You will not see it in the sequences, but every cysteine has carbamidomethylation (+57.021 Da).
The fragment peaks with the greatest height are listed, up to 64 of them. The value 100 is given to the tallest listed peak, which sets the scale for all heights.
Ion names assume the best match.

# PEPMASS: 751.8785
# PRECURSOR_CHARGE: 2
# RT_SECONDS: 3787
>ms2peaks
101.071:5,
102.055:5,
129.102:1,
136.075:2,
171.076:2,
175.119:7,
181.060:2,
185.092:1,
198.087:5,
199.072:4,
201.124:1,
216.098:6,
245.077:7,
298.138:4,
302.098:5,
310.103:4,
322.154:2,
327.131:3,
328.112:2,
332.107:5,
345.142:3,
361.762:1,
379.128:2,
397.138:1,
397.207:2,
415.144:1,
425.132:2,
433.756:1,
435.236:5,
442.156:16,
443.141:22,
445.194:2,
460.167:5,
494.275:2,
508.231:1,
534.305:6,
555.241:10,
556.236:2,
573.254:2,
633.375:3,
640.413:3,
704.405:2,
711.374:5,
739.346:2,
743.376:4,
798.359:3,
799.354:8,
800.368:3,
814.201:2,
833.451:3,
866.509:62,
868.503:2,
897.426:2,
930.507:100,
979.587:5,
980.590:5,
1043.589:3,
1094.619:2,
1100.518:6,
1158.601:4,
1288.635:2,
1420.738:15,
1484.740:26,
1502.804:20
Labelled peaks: 930.51 y8 | 866.51 y8-CH4SO | 443.14 b4-NH3 | 442.16 b4-H2O | 555.24 b5-H2O | 799.35 b7 | 245.08 int ED | 175.12 y1 | 216.10 b2 | 534.31 y4 | 198.09 b2-H2O | 460.17 b4 | 102.06 immonium E | 980.59 y9-CH4SO isotope | 332.11 int SED | 979.59 y9-CH4SO | 101.07 a1 | 435.24 y3 | 298.14 int PEA | 743.38 precursor-NH3++ | 199.07 b2-NH3 | 1158.60 y10 | 1043.59 y9 | 833.45 y7 | 327.13 b3-H2O | 345.14 b3 | 633.38 y5 | 640.41 y6-CH4SO | 328.11 b3-NH3 | 1094.62 y10-CH4SO | 704.41 y6 | 322.15 y2 | 445.19 int SEDL | 397.21 int PEAV | 573.25 b5
Putative peptide: QSEDLPEAVVLM(+15.99)R
ID confidence: very strong, 99%
Modifications: oxidation on M12
Backbone bonds with an ion: 11 of 12
Protein's organism: Drosophila melanogaster
Order not shown by the fragments: Q1-S2

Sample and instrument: This sample is of Drosophila melanogaster origin. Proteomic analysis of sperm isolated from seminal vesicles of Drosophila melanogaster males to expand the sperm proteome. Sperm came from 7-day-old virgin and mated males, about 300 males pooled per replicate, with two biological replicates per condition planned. Sample details: strain: w1118; material: sperm from seminal vesicles; time: 7 days old; medium: cornmeal medium. The digesting enzyme was trypsin. The spectra were recorded on Q Exactive.